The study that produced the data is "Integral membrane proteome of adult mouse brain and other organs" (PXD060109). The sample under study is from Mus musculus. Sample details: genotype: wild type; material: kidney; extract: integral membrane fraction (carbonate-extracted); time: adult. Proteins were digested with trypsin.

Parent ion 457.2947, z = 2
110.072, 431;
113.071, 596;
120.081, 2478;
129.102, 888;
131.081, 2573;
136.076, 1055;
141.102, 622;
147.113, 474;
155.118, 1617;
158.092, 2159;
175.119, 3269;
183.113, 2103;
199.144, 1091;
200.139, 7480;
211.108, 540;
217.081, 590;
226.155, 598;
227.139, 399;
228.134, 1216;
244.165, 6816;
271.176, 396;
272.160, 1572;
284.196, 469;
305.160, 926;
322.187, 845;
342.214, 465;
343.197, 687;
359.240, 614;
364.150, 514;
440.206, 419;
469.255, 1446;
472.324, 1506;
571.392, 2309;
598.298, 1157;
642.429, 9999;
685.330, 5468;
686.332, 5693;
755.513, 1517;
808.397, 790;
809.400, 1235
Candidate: (cam)-TLAVLALR
Assignment confidence: 80%
Close rivals: anything else - 20%
Identified fragments: 131.081 (a1); 158.092 (y1-NH3); 175.119 (y1); 244.165 (a2); 271.176 (y2-NH3); 272.160 (b2); 284.196 (LAV internal); 342.214 (y3-NH3); 343.197 (b3); 359.240 (y3); 472.324 (y4); 571.392 (y5); 642.429 (y6); 755.513 (y7)